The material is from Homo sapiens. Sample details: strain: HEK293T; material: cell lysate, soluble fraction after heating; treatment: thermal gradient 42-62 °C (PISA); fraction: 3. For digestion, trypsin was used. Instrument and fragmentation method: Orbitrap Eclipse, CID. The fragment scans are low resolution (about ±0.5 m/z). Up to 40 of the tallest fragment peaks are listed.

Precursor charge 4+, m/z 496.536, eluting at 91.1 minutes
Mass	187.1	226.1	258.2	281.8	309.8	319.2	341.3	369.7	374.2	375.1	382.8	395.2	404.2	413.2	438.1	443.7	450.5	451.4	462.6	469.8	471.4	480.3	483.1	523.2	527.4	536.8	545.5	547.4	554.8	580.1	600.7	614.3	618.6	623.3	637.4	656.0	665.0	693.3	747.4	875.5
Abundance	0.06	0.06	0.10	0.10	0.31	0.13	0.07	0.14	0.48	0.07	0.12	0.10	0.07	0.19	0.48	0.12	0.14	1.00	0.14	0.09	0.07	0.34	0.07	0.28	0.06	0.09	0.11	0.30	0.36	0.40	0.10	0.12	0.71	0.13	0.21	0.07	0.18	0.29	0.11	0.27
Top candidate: [+304.2071]-ELAEQLGLSTGEK[+304.2071] - confident
Monoisotopic mass: 1982.1181 Da
Intensity explained: 62%
Bond coverage: 9 of 12
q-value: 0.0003
Protein: Eukaryotic translation initiation factor 3 subunit G (EIF3G, O75821)
Order not shown by the fragments: E1-L2, L6-G7, G11-E12
Fragment assignments:
y1	451.4
y1++	226.1
y3	637.4
y3++	319.2
y4++	369.7
y6++	469.8
y8++	554.8
y9++	618.6
b2	547.4
b3++	309.8
b4	747.4
b4++	374.2
b5	875.5
b7++	523.2
b8++	580.1
b9++	623.3
b10-H2O++	665.0